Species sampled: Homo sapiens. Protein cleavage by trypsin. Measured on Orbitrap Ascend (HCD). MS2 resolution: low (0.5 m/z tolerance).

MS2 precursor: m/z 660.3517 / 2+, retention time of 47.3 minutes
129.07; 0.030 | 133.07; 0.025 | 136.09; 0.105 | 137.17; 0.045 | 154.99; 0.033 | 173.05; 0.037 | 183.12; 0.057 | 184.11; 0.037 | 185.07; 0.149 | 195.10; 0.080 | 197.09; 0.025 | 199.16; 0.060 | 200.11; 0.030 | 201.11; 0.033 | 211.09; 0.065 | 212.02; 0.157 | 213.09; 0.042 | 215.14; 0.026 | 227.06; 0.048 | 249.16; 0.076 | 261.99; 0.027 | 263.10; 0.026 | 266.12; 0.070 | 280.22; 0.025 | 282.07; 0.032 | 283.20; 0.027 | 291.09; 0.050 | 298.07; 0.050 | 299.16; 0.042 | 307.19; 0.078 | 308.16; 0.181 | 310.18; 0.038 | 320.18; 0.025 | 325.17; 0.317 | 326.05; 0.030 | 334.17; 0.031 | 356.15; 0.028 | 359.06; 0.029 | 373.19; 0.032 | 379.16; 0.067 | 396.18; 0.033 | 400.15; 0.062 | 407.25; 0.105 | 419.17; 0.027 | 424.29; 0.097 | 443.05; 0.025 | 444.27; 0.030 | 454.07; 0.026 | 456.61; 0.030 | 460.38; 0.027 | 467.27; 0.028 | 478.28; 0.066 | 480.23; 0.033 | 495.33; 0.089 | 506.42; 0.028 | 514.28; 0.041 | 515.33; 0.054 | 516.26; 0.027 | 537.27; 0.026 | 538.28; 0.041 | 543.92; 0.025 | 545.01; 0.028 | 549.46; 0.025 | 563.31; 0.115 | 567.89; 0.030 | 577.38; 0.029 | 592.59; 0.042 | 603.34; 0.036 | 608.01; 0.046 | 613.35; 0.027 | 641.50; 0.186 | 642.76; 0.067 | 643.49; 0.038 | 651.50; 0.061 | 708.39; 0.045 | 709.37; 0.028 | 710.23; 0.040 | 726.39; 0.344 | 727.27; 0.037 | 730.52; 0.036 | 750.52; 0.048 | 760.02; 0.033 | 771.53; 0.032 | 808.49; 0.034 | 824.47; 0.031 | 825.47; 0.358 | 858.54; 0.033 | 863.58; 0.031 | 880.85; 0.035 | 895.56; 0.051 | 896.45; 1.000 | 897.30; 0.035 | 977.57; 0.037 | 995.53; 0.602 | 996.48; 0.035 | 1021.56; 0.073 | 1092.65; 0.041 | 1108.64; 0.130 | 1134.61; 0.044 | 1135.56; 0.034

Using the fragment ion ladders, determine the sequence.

The precursor, m/z 660.3517 with charge state 2+, has neutral mass 1318.689 Da.

Start at 19.018 (water plus a proton) and follow the y series from the C-terminus:
y? 185.07: +166.05 = residues left unassigned
y? 299.16: +114.09 = N
y? 400.15: +100.99 = T
y? 563.31: +163.16 = Y
y? 726.39: +163.08 = Y
y? 825.47: +99.08 = V
y? 896.45: +70.98 = A
y? 995.53: +99.08 = V
y? 1108.64: +113.11 = L/I
Step from the last y ion to MH+: 211.06 = a gap that could be N + P

Here is the b series, read from the N-terminus and starting from a proton (1.007):
b2 212.02: +211.01 = a gap that could be N + P
b3 325.17: +113.15 = L/I
b4 424.29: +99.12 = V
b5 495.33: +71.04 = A
b? 1021.56: +526.23 = residues left unassigned
Difference between MH+ less water and the last b ion: 280.13 = residues left unassigned

Sequence with mass gaps: [211.01]LVAVYYTN[166.05]. L = Leu or Ile.

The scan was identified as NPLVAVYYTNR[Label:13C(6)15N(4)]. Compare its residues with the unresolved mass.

211.01 Da is NP, whose residues add up to 211.096.
166.05 Da is R[Label:13C(6)15N(4)], whose residues add up to 166.109.
Its calculated mass is 1318.691 Da, and the precursor gives 1318.689.

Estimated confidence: 0.99
Peaks accounted for: 136.09 (Y immonium), 185.07 (y1), 195.10 (b2-17), 212.02 (b2), 299.16 (y2), 307.19 (b3-18), 308.16 (b3-17), 325.17 (b3), 400.15 (y3), 407.25 (b4-17), 424.29 (b4), 478.28 (b5-17), 495.33 (b5), 563.31 (y4), 577.38 (b6-17), 708.39 (y5-18), 726.39 (y5), 727.27 (y5 isotope), 825.47 (y6), 896.45 (y7), 897.30 (y7 isotope), 977.57 (y8-18), 995.53 (y8), 996.48 (y8 isotope), 1021.56 (b9), 1108.64 (y9)